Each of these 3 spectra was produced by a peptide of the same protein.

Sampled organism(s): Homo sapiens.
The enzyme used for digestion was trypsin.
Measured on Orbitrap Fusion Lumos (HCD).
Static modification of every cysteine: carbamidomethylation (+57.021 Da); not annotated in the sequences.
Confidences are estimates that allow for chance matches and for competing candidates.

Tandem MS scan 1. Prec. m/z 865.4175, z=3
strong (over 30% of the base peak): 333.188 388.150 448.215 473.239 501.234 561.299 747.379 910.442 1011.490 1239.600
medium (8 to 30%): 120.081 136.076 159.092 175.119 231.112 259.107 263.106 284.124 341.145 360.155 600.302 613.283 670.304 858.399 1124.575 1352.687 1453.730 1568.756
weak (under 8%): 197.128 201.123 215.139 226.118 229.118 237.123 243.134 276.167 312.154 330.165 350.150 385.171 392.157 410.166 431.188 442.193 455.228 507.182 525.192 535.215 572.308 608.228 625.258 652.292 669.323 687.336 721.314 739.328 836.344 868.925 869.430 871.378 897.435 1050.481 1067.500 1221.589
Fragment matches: 175.119 -> y1 +R; 276.167 -> y2 +T; 333.188 -> y3 +G; 448.215 -> y4 +D; 561.299 -> y5 +I; 747.379 -> y6 +W; 910.442 -> y7 +Y; 1011.490 -> y8 +T; 1124.575 -> y9 +L; 1239.600 -> y10 +D; 1352.687 -> y11 +L; 1453.730 -> y12 +T; 1568.756 -> y13 +D; 868.925 -> y15^2 +PA; 897.435 -> y16^2 +G; 259.107 -> b2 +[Gln->pyro-Glu]-QF; 388.150 -> b3 +E; 501.234 -> b4 +I; 600.302 -> b5 +V; 687.336 -> b6 +S; 858.399 -> b8 +NG; 431.188 -> y4-NH3; 1221.589 -> y10-H2O; 669.323 -> b6-H2O; 670.304 -> b6-NH3; 231.112 -> a2; 360.155 -> a3; 473.239 -> a4; 572.308 -> a5; 197.128 -> internal TL-H2O; 201.123 -> internal LD-CO; 215.139 -> internal TL; 226.118 -> internal GPA; 229.118 -> internal LD; 243.134 -> internal EI; 284.124 -> internal PAD; 312.154 -> internal DTL-H2O; 330.165 -> internal DTL; 341.145 -> internal GPAD; 350.150 -> internal YW; 385.171 -> internal PADT; 613.283 -> internal PADTLD; 120.081 -> F immonium; 136.076 -> Y immonium; 159.092 -> W immonium; 869.430 -> y15^2 iso1
Top candidate: [Gln->pyro-Glu]-QFEIVSNGPADTLDLTYWIDGTR, firm, 99%

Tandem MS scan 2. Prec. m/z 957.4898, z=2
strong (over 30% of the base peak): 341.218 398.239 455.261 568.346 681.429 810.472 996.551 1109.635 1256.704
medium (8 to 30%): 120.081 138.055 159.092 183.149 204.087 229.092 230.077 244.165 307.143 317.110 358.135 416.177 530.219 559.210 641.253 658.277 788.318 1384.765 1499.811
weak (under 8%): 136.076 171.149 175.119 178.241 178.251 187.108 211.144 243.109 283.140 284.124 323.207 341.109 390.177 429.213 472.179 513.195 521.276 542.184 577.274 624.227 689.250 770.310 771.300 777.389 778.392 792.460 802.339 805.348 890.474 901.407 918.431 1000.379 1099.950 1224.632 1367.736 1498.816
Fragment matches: 244.165 -> y2 +PK; 341.218 -> y3 +P; 398.239 -> y4 +G; 455.261 -> y5 +G; 568.346 -> y6 +I; 681.429 -> y7 +L; 810.472 -> y8 +E; 996.551 -> y9 +W; 1109.635 -> y10 +L; 1256.704 -> y11 +F; 1384.765 -> y12 +Q; 1498.816 -> y13 +N; 187.108 -> b2 +VS; 416.177 -> b4 +ND; 530.219 -> b5 +N; 658.277 -> b6 +Q; 805.348 -> b7 +F; 918.431 -> b8 +L; 323.207 -> y3-H2O; 792.460 -> y8-H2O; 1367.736 -> y12-NH3; 283.140 -> b3-H2O; 284.124 -> b3-NH3; 513.195 -> b5-NH3; 641.253 -> b6-NH3; 788.318 -> b7-NH3; 901.407 -> b8-NH3; 230.077 -> internal ND; 243.109 -> internal NQ; 317.110 -> internal SND; 358.135 -> internal DNQ; 390.177 -> internal NQF; 429.213 -> internal LWE; 472.179 -> internal NDNQ; 120.081 -> F immonium; 159.092 -> W immonium; 1499.811 -> y13 iso1
Top candidate: VSNDNQFLWELIGGPPK, firm, 99%

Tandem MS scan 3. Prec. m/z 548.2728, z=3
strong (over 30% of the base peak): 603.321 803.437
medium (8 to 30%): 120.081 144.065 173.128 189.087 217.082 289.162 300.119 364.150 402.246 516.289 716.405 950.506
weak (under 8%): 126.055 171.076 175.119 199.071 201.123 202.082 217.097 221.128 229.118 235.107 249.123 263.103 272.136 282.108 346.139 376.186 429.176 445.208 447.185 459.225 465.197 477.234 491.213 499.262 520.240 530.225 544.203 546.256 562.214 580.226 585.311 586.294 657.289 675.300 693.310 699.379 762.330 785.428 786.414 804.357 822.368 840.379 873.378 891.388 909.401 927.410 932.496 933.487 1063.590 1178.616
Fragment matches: 175.119 -> y1 +R; 289.162 -> y2 +N; 402.246 -> y3 +I; 516.289 -> y4 +N; 603.321 -> y5 +S; 716.405 -> y6 +I; 803.437 -> y7 +S; 950.506 -> y8 +F; 1063.590 -> y9 +L; 1178.616 -> y10 +D; 217.082 -> b2 +DT; 465.197 -> b4 +TF; 580.226 -> b5 +D; 693.310 -> b6 +L; 840.379 -> b7 +F; 927.410 -> b8 +S; 272.136 -> y2-NH3; 499.262 -> y4-NH3; 585.311 -> y5-H2O; 586.294 -> y5-NH3; 699.379 -> y6-NH3; 785.428 -> y7-H2O; 786.414 -> y7-NH3; 932.496 -> y8-H2O; 933.487 -> y8-NH3; 199.071 -> b2-H2O; 300.119 -> b3-H2O; 447.185 -> b4-H2O; 562.214 -> b5-H2O; 675.300 -> b6-H2O; 822.368 -> b7-H2O; 909.401 -> b8-H2O; 189.087 -> a2; 173.128 -> internal SI-CO; 201.123 -> internal SI; 202.082 -> internal SN; 217.097 -> internal FS-H2O; 221.128 -> internal TF-CO; 229.118 -> internal DL; 235.107 -> internal FS; 249.123 -> internal TF; 263.103 -> internal FD; 346.139 -> internal TFD-H2O; 364.150 -> internal TFD; 376.186 -> internal FDL; 477.234 -> internal TFDL; 120.081 -> F immonium
Top candidate: DTTFDLFSISNINR, firm, 99%

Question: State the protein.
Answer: Thrombospondin-2 (THBS2, P35442).

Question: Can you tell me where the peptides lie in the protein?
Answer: DTTFDLFSISNINR (24-37), QFEIVSNGPADTLDLTYWIDGTR (112-134), VSNDNQFLWELIGGPPK (297-313).

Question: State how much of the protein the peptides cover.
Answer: Of 1172 residues, they cover 54 (5%).